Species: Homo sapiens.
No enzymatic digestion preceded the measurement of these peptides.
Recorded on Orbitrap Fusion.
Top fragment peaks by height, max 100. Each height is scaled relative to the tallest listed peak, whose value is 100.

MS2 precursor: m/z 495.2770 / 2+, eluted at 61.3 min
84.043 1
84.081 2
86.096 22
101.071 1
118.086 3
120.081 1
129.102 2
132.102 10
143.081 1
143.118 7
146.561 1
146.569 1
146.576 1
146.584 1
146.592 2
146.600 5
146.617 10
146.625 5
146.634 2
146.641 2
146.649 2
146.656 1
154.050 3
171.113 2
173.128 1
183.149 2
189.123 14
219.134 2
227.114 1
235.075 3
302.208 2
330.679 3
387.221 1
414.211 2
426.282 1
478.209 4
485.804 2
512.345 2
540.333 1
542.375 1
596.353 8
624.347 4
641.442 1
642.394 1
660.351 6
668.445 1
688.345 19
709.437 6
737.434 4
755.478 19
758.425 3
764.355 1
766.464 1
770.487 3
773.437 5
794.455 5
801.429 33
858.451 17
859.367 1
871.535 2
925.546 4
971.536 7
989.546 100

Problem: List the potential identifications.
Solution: SM[Oxidation]SRPLLGL
Certainty: firm

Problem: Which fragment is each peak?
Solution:
m/z 132.10: y1
m/z 189.12: y2
m/z 302.21: y3
m/z 512.35: y5
m/z 668.45: y6
m/z 755.48: y7
m/z 235.08: b2
m/z 478.21: b4
m/z 688.35: b6
m/z 801.43: b7
m/z 858.45: b8
m/z 171.11: y2-H2O
m/z 414.21: b4-CH4SO
m/z 624.35: b6-CH4SO
m/z 737.43: b7-CH4SO
m/z 794.46: b8-CH4SO
m/z 660.35: a6
m/z 773.44: a7
m/z 989.55: prec
m/z 86.10: imm. L/I